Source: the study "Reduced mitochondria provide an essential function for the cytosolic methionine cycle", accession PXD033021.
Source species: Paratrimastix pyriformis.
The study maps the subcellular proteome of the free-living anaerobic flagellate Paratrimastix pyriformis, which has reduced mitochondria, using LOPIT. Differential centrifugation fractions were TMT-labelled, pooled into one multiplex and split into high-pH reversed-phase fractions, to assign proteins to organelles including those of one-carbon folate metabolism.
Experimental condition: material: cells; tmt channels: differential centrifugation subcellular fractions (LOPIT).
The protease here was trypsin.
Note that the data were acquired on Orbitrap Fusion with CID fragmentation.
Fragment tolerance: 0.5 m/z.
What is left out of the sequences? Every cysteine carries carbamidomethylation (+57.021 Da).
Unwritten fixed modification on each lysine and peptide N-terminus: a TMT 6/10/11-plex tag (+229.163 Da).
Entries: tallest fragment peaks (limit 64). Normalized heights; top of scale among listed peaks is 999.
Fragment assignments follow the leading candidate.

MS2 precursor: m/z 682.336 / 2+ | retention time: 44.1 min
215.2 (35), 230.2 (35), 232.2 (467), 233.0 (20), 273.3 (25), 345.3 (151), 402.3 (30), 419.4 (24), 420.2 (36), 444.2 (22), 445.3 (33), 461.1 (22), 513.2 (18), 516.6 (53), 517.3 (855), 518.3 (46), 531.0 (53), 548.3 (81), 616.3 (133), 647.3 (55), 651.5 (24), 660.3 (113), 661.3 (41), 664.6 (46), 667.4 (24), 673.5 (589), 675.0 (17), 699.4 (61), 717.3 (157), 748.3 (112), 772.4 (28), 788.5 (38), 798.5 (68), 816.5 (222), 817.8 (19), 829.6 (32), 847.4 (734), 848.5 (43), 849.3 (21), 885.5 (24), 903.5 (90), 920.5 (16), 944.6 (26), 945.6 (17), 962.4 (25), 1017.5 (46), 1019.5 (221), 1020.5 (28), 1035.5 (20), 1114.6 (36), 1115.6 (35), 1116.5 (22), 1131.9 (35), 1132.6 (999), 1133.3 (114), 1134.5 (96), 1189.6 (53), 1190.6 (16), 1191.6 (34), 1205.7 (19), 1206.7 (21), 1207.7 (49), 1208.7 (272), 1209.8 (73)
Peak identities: {"b9": 1132.6, "b3": 517.3, "y8": 847.4, "precursor-H2O++": 673.5, "y2": 232.2, "b6": 816.5, "y10": 1019.5, "b5": 717.3, "b1": 345.3, "b4": 616.3, "y7": 748.3, "b7": 903.5, "y5": 548.3, "b6-H2O": 798.5, "b5-H2O": 699.4, "y6": 647.3, "b10": 1189.6, "b3 iso1": 518.3, "b8": 1017.5, "y8 iso1": 848.5, "a6": 788.5, "b9-H2O": 1114.6, "y2-NH3": 215.2, "b2": 402.3, "y10 iso1": 1020.5, "y9-H2O": 944.6, "y9": 962.4, "b7-H2O": 885.5, "y4": 461.1, "y4-NH3": 444.2, "y9-H2O iso1": 945.6, "b10 iso1": 1190.6}
Putative IDs:
1. DGDVTVSNDGR (firm)
Modifications: only the fixed ones
Elemental formula: C51[13C]4H91N16[15N]O23
Calculated monoisotopic mass: 1362.6578 Da
Explained intensity: 79%
Cleavages seen: 10 of 10
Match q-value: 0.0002
From protein: T-complex protein 1 subunit epsilon (PAPYR_797, A0ABQ8UUH6)
Observed mass: 1362.657 Da